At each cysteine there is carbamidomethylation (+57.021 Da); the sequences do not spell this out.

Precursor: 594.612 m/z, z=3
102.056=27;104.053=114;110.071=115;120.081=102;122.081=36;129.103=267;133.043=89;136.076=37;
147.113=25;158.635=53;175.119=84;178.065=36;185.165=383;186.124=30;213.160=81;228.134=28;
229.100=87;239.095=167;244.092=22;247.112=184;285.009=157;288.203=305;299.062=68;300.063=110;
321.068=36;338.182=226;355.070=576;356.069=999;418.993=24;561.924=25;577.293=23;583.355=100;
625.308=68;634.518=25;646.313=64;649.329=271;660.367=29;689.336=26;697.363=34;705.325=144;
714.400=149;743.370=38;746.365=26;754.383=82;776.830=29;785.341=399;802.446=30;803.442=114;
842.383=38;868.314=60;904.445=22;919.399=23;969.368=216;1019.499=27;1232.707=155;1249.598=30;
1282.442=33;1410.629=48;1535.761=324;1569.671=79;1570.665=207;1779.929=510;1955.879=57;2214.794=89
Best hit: VICCTEDMLEKDLR [99%]
Calculated mass: 1780.8158 Da
Backbone bonds with an ion: 6 of 13
From protein: Methylthioribose-1-phosphate isomerase (MRI1, Q9BV20)
Measured neutral mass: 1780.814 Da
Order not shown by the fragments: V1-I2, T5-L9, E10-D12
Fragment ions:
* 175.119 = y1
* 288.203 = y2
* 660.367 = y5
* 625.308 = y10++
* 705.325 = y11++
* 1569.671 = y12
* 785.341 = y12++
* 213.160 = b2
* 776.830 = y12-NH3++
* 185.165 = a2
* 102.056 = E immonium
* 104.053 = M immonium
* 133.043 = C(cam) immonium

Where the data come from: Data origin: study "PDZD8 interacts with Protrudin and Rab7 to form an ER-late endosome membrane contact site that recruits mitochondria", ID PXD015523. The material is from Homo sapiens. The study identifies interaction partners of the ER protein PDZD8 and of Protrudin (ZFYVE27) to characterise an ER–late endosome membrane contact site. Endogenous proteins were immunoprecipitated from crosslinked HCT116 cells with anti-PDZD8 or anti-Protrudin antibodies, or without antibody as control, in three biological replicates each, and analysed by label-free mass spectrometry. The protein sample was treated with trypsin for digestion. The instrument was Q Exactive Plus. The peak lists were processed by MaxQuant, which moves fragments of known charge to their 1+ m/z.